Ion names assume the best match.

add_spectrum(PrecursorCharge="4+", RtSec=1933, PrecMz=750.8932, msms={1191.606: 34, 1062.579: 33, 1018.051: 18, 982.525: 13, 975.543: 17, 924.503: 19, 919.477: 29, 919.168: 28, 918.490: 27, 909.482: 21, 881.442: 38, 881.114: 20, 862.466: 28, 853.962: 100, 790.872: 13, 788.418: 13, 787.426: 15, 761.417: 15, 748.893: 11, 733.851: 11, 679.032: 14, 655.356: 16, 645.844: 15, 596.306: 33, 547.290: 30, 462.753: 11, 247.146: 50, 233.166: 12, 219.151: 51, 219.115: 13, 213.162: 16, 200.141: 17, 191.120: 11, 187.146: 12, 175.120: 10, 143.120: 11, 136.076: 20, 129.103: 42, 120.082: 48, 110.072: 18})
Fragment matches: {"175.120": "y1", "761.417": "y6", "862.466": "y7", "975.543": "y8", "1062.579": "y9", "645.844": "y11²⁺", "788.418": "y21³⁺", "881.114": "y23³⁺", "247.146": "b2", "200.141": "y3-NH3²⁺", "219.151": "a2", "120.082": "imm. F", "136.076": "imm. Y", "881.442": "y23³⁺ 13C"}
Possible peptides:
#1 VFIYDTTLRDGTQAEDISLTTEDKLR (0.90)
PTMs: none
Calculated mass: 2999.5088 Da
Matched intensity: 39%
Bond coverage: 9 of 25
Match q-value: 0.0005

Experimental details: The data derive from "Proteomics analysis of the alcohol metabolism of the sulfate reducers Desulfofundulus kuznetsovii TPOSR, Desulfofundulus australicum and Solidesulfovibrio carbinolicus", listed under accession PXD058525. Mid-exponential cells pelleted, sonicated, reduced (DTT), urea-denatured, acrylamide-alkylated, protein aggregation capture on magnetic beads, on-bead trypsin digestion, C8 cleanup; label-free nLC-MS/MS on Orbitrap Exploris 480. Experimental condition: material: cells; genotype: wild type; treatment: electron donor: methanol; dose: 20 mM; medium: sulfate basal medium with cobalt and vitamin B12; time: mid-exponential phase. Protease for the digest: trypsin. Instrument and fragmentation method: Orbitrap Exploris 480, HCD.